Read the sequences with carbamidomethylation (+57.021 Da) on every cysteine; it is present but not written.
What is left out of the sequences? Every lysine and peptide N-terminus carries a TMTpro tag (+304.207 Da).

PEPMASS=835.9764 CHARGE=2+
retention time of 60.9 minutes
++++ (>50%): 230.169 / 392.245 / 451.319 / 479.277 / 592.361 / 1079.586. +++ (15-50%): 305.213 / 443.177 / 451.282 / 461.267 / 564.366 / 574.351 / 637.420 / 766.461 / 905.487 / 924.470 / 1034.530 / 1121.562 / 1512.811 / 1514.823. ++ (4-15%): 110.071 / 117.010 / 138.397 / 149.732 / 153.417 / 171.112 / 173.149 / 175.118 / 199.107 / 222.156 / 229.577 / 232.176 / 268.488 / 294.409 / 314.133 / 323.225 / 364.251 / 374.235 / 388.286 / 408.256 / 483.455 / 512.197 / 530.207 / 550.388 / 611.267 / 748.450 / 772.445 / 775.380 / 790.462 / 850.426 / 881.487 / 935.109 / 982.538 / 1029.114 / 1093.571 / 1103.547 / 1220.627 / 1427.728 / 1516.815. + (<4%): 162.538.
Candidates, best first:
  SSLPTDESVK [99%]
Formula: C60[13C]14H125N13[15N]4O25 | Error: -0.1 ppm | Explained intensity: 72% | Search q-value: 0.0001 | Protein's organism: Mus musculus | Order not fixed by the main ion series: none
Matched peaks: {"451.319": "y1", "550.388": "y2", "637.420": "y3", "766.461": "y4", "881.487": "y5", "982.538": "y6", "1079.586": "y7", "392.245": "b1", "479.277": "b2", "592.361": "b3", "790.462": "b5", "905.487": "b6", "1034.530": "b7", "1121.562": "b8", "1220.627": "b9", "748.450": "y4-18", "461.267": "b2-18", "574.351": "b3-18", "772.445": "b5-18", "1103.547": "b8-18", "364.251": "a1", "451.282": "a2", "564.366": "a3", "1093.571": "a8", "171.112": "int. PT-28", "199.107": "int. PT", "314.133": "int. PTD", "443.177": "int. PTDE", "530.207": "int. PTDES", "305.213": "intact tag"}

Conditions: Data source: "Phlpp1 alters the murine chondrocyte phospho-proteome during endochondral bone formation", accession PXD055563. Sampled organism(s): Mus musculus. Sample details: material: chondrocytes; extract: total protein (unenriched); fraction: 11. The protease used was trypsin. Instrument = Orbitrap Fusion Lumos.